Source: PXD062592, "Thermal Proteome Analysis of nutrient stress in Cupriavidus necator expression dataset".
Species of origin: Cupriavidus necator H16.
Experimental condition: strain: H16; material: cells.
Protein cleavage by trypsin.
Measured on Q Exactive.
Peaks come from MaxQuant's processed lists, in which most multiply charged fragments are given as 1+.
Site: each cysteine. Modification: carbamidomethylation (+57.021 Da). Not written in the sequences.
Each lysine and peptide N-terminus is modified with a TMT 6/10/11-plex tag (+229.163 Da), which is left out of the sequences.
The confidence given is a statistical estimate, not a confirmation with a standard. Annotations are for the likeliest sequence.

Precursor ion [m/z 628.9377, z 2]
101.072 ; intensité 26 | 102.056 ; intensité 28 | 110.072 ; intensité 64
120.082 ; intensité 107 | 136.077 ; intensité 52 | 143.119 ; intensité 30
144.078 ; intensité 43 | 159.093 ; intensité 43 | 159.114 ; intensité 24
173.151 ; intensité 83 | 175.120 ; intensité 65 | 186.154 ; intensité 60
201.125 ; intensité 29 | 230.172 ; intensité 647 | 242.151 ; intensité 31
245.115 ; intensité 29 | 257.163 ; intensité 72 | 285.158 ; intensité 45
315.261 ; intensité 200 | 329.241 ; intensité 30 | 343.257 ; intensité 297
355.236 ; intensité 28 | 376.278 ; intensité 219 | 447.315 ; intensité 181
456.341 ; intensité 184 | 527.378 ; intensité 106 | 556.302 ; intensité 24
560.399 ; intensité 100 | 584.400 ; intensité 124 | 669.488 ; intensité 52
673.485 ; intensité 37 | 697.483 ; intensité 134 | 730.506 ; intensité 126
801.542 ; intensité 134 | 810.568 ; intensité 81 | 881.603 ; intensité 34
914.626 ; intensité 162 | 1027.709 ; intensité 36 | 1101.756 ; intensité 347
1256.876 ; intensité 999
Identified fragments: {"tag ion": 230.172, "LAG internal": 242.151, "a1": 315.261, "b1": 343.257, "LAGL internal": 355.236, "y1": 376.278, "y2": 447.315, "b2": 456.341, "b3": 527.378, "y3": 560.399, "b4": 584.400, "a5": 669.488, "y4": 673.485, "b5": 697.483, "y5": 730.506, "y6": 801.542, "b6": 810.568, "b7": 881.603, "y7": 914.626, "prec": 1256.876}
Candidates:
* ILAGLIAK (99%)
Elemental formula: C54[13C]8H111N11[15N]2O13 | Calculated mass: 1255.8633 Da | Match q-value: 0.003 | Protein: Probable extra-cytoplasmic solute receptor,putative component of transport system, tripartite tricarboxylate transport (TTT) family (H16_A3718, Q0K5E7) | Organism: Cupriavidus necator | Neutral mass: 1255.861 Da | Stretches of unproven order: none